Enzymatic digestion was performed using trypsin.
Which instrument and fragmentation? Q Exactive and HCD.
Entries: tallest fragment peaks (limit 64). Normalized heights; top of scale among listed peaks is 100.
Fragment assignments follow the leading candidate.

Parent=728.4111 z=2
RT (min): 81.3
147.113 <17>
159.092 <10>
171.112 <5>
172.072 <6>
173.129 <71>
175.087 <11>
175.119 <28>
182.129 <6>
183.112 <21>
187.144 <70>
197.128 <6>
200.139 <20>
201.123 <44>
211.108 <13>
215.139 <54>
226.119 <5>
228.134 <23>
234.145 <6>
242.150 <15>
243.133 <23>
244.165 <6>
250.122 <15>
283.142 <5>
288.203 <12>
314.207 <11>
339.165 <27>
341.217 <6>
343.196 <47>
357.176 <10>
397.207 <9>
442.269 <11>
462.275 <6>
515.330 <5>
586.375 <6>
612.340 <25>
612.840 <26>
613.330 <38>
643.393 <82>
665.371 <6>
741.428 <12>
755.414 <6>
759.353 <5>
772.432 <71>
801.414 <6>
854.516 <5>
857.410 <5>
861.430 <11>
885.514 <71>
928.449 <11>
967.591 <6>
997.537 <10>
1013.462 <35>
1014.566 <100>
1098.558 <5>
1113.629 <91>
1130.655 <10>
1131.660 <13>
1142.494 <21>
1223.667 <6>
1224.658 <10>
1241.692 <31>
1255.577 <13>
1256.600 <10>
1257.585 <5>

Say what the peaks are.
y9 = 1014.566, y10 = 1113.629, y6 = 643.393, y8 = 885.514, y7 = 772.432, a2 = 187.144, b2 = 215.139, b3 = 343.196, y11 = 1241.692, y1 = 175.119, y11-NH3 2+ = 612.840, y11-H2O 2+ = 612.340, EL internal = 243.133, LQ internal = 242.150, y2 = 288.203, b4 = 442.269, y11-NH3 = 1224.658, y9-NH3 = 997.537, y11-H2O = 1223.667, y5 = 586.375, b2-H2O = 197.128, LQV internal = 341.217, y7-NH3 = 755.414, y4 = 515.330

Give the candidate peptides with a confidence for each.
TLQVELEGAQVLR - 99%
Probably co-isolated: VAGEGLAVDYAFSR, 2+, precursor 727.87. Ions: b2 = 171.112, b3 = 228.134, b4 = 357.176, y7 = 857.410, y8 = 928.449, y10 = 1098.558